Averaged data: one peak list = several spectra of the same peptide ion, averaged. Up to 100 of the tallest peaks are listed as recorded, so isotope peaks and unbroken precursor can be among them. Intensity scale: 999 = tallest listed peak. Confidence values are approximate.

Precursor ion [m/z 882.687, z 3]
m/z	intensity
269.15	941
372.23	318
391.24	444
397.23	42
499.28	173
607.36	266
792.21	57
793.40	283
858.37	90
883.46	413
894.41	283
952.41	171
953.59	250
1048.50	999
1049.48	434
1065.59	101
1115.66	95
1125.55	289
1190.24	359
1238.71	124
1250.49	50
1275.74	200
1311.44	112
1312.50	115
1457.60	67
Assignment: GGNM(+15.99)VDRDWM(+15.99)DSSN(+0.98)PGTWTDESR
Chance of being right: 55%
Next best: GGN(+0.98)M(+15.99)VDRDWM(+15.99)DSSNPGTWTDESR, probability 35%
Positional isomers that this scan does not fully resolve.
Peak assignments for the first candidate: 1048.50 [y9] | 391.24 [y3] | 1049.48 [y9 13C] | 793.40 [y6] | 894.41 [y7] | 607.36 [y5] | 792.21 [y14-NH3++] | 1250.49 [y11] | 397.23 [y6++]

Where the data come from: Species: Escherichia coli. Which fragmentation method? HCD. The fragment scans are low resolution (about ±0.5 m/z).